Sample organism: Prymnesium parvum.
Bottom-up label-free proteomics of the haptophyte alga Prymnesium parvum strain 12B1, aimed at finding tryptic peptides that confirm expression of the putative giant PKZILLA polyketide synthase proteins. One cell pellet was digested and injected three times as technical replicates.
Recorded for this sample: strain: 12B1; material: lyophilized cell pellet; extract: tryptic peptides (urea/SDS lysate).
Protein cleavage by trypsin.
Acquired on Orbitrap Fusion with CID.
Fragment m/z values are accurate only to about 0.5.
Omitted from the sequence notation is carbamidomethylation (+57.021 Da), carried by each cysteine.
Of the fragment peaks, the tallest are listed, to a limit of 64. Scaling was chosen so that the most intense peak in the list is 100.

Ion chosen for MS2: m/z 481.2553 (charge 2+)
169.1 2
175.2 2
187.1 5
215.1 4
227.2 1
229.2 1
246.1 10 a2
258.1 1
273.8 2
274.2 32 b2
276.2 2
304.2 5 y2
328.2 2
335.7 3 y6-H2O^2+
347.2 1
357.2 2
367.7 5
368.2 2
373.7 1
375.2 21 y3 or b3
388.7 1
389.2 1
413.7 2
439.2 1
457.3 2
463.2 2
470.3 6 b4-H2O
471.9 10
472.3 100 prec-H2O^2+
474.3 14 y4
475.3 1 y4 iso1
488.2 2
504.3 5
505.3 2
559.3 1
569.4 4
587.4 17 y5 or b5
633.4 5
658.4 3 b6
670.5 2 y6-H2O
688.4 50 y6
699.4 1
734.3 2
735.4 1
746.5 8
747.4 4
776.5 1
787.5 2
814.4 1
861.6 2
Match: SWTLVAER
Probability correct: 99%
PTMs: none
Calculated mass: 960.5029 Da
Error: -7.1 ppm
Bond coverage: 3 of 7
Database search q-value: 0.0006
From protein: Uncharacterized protein (AB1Y20_000739, A0AB34K8W1)
Protein positions: 80-87
Protein's organism: Prymnesium parvum